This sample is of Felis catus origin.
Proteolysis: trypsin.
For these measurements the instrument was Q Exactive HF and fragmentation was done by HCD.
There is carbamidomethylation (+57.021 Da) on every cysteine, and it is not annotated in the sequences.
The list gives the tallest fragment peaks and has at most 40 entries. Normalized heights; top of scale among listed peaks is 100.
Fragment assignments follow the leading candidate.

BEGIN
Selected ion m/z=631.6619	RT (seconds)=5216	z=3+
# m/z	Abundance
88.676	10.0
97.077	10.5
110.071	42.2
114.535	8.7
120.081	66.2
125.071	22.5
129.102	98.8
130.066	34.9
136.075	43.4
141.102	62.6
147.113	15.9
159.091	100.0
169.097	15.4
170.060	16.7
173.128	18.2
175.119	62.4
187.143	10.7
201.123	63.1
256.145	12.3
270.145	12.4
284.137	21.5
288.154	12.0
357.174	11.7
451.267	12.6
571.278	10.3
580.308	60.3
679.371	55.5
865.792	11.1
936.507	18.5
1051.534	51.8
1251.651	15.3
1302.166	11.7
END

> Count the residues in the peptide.
Length: 16 residues.

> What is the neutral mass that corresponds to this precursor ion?
By the relation M = (m/z − 1.00728) × 3, M is 1891.964 Da.

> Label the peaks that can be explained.
136.075 imm. Y; 141.102 a2; 159.091 imm. W; 169.097 b2; 173.128 int(SL-CO); 175.119 y1; 201.123 int(SL); 256.145 int(PW-CO); 270.145 int(SSL-H2O); 284.137 int(PW); 288.154 int(SSL); 451.267 y3; 580.308 y4; 679.371 y5; 936.507 y7; 1051.534 y8; 1251.651 y10

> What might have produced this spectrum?
APWSSLSIDEKVELYR
Confidence: secure

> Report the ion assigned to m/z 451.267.
Peak at m/z 451.267, assigned y3: the last 3 residues (LYR), charge 1+.

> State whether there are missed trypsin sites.
Count: 1. Location: after K11.

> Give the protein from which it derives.
Cytochrome c oxidase subunit 4 (COX4I1, A0ABI7WGZ5), residues 77 to 92.

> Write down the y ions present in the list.
y1, y3, y4, y5, y7, y8 and y10.